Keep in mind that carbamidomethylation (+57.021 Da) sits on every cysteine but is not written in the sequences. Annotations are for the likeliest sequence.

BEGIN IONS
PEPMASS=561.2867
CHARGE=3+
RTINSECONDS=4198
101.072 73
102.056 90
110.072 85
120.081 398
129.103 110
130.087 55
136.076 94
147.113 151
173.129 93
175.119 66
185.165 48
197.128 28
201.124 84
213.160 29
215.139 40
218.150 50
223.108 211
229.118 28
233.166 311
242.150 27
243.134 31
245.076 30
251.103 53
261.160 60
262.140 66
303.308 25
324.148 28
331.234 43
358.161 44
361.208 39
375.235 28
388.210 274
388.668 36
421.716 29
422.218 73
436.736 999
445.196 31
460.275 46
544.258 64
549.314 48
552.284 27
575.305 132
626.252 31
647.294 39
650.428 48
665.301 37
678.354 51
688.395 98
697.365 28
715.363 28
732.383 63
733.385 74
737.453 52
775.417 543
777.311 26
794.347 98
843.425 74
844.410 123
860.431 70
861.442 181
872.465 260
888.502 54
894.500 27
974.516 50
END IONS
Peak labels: 102.056 immonium E, 110.072 immonium H, 129.103 y(1)-H2O, 130.087 y(1)-NH3, 147.113 y(1), 201.124 y(2)-NH3, 218.150 y(2), 324.148 b(7)-H2O++, 331.234 y(3), 358.161 internal-LDE, 388.210 y(7)++, 388.668 b(8)-H2O++, 445.196 internal-SLDE, 460.275 y(4), 575.305 y(5), 647.294 b(7)-H2O, 665.301 b(7), 688.395 y(6), 775.417 y(7), 777.311 b(8)-NH3, 794.347 b(8), 888.502 y(8)
Likeliest peptide: APHNSGTELSLDELAK
Confidence in the match: very high
Formula: C71H116N20O27
Calculated monoisotopic mass: 1680.8319 Da
Mass error: +3.8 ppm
Share of listed intensity explained: 34%
Cleavages seen: 9 of 15
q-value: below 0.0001
Residues the ladder does not order: A1-T7

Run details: The peptides come from proteins digested with trypsin. Ion dissociation was performed by HCD.